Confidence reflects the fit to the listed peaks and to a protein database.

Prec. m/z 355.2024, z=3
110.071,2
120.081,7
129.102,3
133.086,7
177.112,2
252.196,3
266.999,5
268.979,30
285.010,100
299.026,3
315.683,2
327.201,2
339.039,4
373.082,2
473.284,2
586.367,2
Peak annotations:
ion	m/z
immonium F	120.08
y4	473.28
y5	586.37
Possible sequences:
1. FSDKINRAL	high
Mods: none; Formula: C47H78N14O14; Explained intensity: 6%; Cleavages seen: 2 of 8; Protein match: Programmed cell death 6-interacting protein (PDCD6IP, Q8WUM4); Position in protein: 300-308; Observed mass: 1062.585 Da

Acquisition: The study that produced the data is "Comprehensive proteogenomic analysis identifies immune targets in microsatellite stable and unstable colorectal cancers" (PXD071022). The sample was sourced from Homo sapiens. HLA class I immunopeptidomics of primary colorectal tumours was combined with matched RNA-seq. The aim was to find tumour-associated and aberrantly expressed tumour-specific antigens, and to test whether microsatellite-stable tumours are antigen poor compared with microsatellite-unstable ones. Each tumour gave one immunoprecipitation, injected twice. Sample details: material: primary tumor tissue (colon); clinical group: colorectal adenocarcinoma; extract: HLA class I peptides (W6/32 immunoprecipitation). Digestion protocol: none (no protease). These spectra were measured on Orbitrap Ascend.